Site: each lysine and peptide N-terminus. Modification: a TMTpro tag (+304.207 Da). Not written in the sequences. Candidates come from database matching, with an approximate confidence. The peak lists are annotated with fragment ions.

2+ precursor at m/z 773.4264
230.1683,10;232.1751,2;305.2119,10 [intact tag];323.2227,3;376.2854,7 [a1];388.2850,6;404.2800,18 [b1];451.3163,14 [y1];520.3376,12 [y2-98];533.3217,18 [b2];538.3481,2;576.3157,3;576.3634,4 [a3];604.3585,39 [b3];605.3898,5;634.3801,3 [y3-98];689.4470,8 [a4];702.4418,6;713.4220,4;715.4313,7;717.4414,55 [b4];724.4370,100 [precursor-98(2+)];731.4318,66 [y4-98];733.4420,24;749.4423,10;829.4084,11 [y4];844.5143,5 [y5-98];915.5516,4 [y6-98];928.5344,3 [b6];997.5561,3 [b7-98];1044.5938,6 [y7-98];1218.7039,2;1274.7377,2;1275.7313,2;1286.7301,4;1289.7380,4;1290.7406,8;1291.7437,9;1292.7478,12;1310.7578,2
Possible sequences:
#1 VEAIPNS[Phospho]K: 0.98
Elemental formula: C53[13C]14H115N12[15N]4O22P
Mass error: -5.0 ppm
Matched intensity: 75%
Bonds covered: 6 of 7
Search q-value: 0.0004
Observed mass: 1544.838 Da

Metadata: Experimental condition: fraction: 7. Enzymatic digestion was performed using trypsin. Fragmentation mode: HCD.